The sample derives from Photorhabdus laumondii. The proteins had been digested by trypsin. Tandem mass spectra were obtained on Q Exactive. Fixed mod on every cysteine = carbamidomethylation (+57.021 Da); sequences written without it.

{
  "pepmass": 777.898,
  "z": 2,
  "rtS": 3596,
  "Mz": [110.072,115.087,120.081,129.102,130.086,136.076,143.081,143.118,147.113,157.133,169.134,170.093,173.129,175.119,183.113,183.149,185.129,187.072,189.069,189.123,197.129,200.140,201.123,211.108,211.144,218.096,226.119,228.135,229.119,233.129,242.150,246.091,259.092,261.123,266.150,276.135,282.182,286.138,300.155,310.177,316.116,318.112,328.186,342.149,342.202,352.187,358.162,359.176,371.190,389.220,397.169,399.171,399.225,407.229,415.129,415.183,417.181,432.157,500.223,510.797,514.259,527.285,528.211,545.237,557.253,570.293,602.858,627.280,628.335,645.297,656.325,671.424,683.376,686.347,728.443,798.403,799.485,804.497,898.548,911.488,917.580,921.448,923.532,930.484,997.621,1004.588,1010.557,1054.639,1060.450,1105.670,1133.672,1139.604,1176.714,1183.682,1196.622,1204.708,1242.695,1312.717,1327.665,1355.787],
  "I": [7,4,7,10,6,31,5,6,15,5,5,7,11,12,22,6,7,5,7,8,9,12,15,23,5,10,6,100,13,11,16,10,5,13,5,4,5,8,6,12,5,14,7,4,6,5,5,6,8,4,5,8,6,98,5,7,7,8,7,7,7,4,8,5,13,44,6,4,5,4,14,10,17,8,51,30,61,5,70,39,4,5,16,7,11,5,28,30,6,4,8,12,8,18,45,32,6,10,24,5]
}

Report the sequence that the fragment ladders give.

The neutral mass is 1553.781 Da for the 2+ precursor at m/z 777.898.

y series from the C-terminal end, starting value H2O + H+ (19.018):
y1 147.113: +128.095 = K
y2 310.177: +163.064 = Y
y3 407.229: +97.052 = P
y4 570.293: +163.064 = Y
y5 683.376: +113.083 = L/I
y6 798.403: +115.027 = D
y7 911.488: +113.085 = L/I
y8 1010.557: +99.069 = V
y9 1139.604: +129.047 = E
y10 1196.622: +57.018 = G
y11 1327.665: +131.043 = M
Subtract the last y ion from the whole peptide (MH+): 227.12 = possibly A + R, or L/I + N, or Q + V

From the N-terminus, the b series, with one proton (1.007) as its origin:
b2 228.135: +227.128 = possibly A + R, or L/I + N, or Q + V
b3 359.176: +131.041 = M
b? 545.237: +186.061 = possibly W, or A + D, or E + G

From these steps alone: [227.128]MGEVLDLYPYK. L = Leu or Ile.

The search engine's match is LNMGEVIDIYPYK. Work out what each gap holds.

227.128: LN, 227.127 by calculation
Calculated mass 1553.780 Da; observed 1553.781 Da.

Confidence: 99%
Fragment assignments: 147.113: y1, 310.177: y2, 407.229: y3, 570.293: y4, 683.376: y5, 798.403: y6, 911.488: y7, 1010.557: y8, 1139.604: y9, 1196.622: y10, 1327.665: y11, 228.135: b2, 359.176: b3, 545.237: b5, 129.102: y1-H2O, 130.086: y1-NH3, 389.220: y3-H2O, 211.108: b2-NH3, 342.149: b3-NH3, 399.171: b4-NH3, 528.211: b5-NH3, 627.280: b6-NH3, 200.140: a2, 187.072: int GE, 189.069: int MG, 201.123: int EV-CO, 218.096: int NM-CO, 229.119: int EV, 233.129: int YP-CO, 246.091: int NM, 261.123: int YP, 286.138: int GEV, 318.112: int MGE, 328.186: int VID, 342.202: int EVI, 399.225: int GEVI, 417.181: int MGEV, 432.157: int NMGE, 136.076: immonium Y
Likely also present: AAVEEGVVAGGGVALVR, 2+, precursor 777.44. Ions: 143.081: b2, 175.119: y1, 242.150: b3, 371.190: b4, 557.253: b6, 656.325: b7, 671.424: y7, 728.443: y8, 799.485: y9, 898.548: y10, 997.621: y11, 1054.639: y12, 1183.682: y13, 1312.717: y14